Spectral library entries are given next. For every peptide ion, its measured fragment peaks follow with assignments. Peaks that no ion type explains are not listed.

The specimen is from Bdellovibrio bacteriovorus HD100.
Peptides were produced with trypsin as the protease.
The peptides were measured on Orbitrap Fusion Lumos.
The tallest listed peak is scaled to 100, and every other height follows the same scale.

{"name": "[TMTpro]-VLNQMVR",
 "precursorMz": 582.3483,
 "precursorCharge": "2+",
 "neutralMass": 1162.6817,
 "m_z": [257.1603, 274.1870, 305.2136, 356.1916, 374.1491, 376.2876, 388.2013, 404.2819, 405.2277, 473.2144, 516.2590, 517.3655, 533.2851, 573.8351, 630.2993, 631.4084, 647.3315, 731.4712, 743.3834, 759.4669, 760.4089, 862.5102, 873.4803, 890.5079],
 "h": [21, 12, 23, 26, 12, 26, 14, 94, 15, 7, 7, 54, 17, 15, 25, 63, 20, 12, 12, 100, 46, 10, 9, 48],
 "ann": ["y(2)-NH3+", "y(2)+", "intact tag", "int LNQ", "int NQM", "a(1)+", "y(3)-NH3+", "b(1)+", "y(3)+", "int NQMV", "y(4)-NH3+", "b(2)+", "y(4)+", "precursor-NH3++", "y(5)-NH3+", "b(3)+", "y(5)+", "a(4)+", "y(6)-NH3+", "b(4)+", "y(6)+", "a(5)+", "b(5)-NH3+", "b(5)+"]}
ID confidence: 99%

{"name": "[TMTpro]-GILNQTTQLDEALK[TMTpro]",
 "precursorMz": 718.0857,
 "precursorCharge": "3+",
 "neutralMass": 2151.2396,
 "m_z": [230.1129, 243.1076, 305.2131, 316.1130, 362.2345, 451.3191, 475.3196, 564.4029, 588.4022, 635.4400, 702.4456, 746.4705, 764.4822, 830.5041, 879.5095, 913.5415, 914.5325, 931.5536, 992.6010, 1014.5810, 1032.6058, 1120.6525, 1142.6385, 1160.6571],
 "h": [9, 6, 7, 4, 7, 100, 41, 47, 42, 26, 31, 4, 12, 28, 24, 4, 4, 24, 8, 6, 8, 3, 2, 5],
 "ann": ["int QT", "int NQ", "intact tag", "int DEA", "b(1)+", "y(1)+", "b(2)+", "y(2)+", "b(3)+", "y(3)+", "b(4)+", "y(4)-H2O+", "y(4)+", "b(5)+", "y(5)+", "b(6)-H2O+", "b(6)-NH3+", "b(6)+", "y(6)+", "b(7)-H2O+", "b(7)+", "y(7)+", "b(8)-H2O+", "b(8)+"]}
ID confidence: 99%

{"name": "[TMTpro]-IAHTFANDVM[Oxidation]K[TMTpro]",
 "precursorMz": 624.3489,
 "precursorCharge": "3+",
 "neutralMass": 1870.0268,
 "m_z": [305.2138, 313.7005, 355.2189, 364.2244, 418.2977, 428.7533, 437.7587, 451.3194, 473.2768, 489.3352, 530.2979, 534.3569, 578.8053, 579.3016, 587.8114, 598.3509, 626.3930, 633.4258, 697.4237, 727.4450, 748.4522, 812.4521, 862.4919, 874.5162, 933.5339, 997.5344, 1080.6039],
 "h": [18, 62, 83, 100, 23, 33, 22, 65, 33, 70, 17, 57, 15, 19, 70, 36, 29, 27, 9, 11, 13, 6, 20, 5, 10, 6, 5],
 "ann": ["intact tag", "b(3)++", "b(4)-H2O++", "b(4)++", "b(1)+", "b(5)-H2O++", "b(5)++", "y(1)+", "b(6)++", "b(2)+", "b(7)++", "y(2)-CH4SO+", "b(8)-H2O++", "b(8)-NH3++", "b(8)++", "y(2)+", "b(3)+", "y(3)-CH4SO+", "y(3)+", "b(4)+", "y(4)-CH4SO+", "y(4)+", "y(5)-CH4SO+", "b(5)+", "y(6)-CH4SO+", "y(6)+", "y(7)-CH4SO+"]}
ID confidence: 99%

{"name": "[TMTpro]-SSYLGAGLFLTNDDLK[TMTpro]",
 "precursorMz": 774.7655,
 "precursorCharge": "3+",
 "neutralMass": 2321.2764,
 "m_z": [120.0804, 215.1380, 216.0968, 230.0763, 233.1643, 261.1589, 299.1698, 305.2136, 318.1793, 331.1234, 345.1023, 362.2063, 392.2465, 451.3187, 479.2768, 564.4023, 614.3439, 624.3298, 642.3398, 661.4188, 679.4288, 727.4280, 755.4234, 776.4405, 794.4551, 812.4445, 855.4860, 883.4812, 890.4881, 891.4706, 908.4984, 940.5028, 991.5307, 992.5212, 1009.5446, 1025.5923, 1053.5864, 1104.6173, 1105.6030, 1122.6289, 1172.6626, 1200.6537, 1269.6974, 1313.7347],
 "h": [16, 2, 3, 2, 6, 4, 2, 5, 2, 3, 3, 3, 4, 53, 6, 30, 4, 4, 27, 3, 21, 3, 23, 2, 18, 24, 3, 19, 2, 5, 20, 100, 3, 6, 24, 8, 34, 2, 3, 8, 3, 11, 4, 3],
 "ann": ["immonium F", "int LT", "int TN", "int ND", "int LF-CO", "int LF", "int LGAG", "intact tag", "int GLF", "int TND", "int NDD", "int FLT", "b(1)+", "y(1)+", "b(2)+", "y(2)+", "a(3)+", "b(3)-H2O+", "b(3)+", "y(3)-H2O+", "y(3)+", "a(4)+", "b(4)+", "y(4)-H2O+", "y(4)+", "b(5)+", "a(6)+", "b(6)+", "y(5)-H2O+", "y(5)-NH3+", "y(5)+", "b(7)+", "y(6)-H2O+", "y(6)-NH3+", "y(6)+", "a(8)+", "b(8)+", "y(7)-H2O+", "y(7)-NH3+", "y(7)+", "a(9)+", "b(9)+", "y(8)+", "b(10)+"]}
ID confidence: 99%